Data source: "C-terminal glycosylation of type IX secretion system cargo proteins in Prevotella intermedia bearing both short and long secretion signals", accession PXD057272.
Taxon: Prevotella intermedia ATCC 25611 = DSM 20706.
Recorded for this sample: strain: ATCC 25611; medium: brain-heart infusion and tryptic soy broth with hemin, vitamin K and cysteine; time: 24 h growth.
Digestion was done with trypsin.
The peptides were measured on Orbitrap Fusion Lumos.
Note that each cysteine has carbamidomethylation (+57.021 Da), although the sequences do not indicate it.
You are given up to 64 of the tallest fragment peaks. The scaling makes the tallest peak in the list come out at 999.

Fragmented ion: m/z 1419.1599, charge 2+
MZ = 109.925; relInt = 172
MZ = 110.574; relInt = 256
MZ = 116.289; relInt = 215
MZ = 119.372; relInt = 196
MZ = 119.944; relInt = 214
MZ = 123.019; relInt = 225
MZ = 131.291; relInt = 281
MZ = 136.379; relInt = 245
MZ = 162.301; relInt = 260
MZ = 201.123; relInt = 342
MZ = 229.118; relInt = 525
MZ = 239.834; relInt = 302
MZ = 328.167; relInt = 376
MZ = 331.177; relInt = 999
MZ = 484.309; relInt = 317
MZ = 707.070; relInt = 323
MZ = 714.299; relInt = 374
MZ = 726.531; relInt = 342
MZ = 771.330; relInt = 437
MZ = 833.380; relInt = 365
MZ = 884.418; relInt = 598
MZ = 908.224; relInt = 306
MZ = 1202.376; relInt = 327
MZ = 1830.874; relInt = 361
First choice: not identified
Neutral mass: 2836.305 Da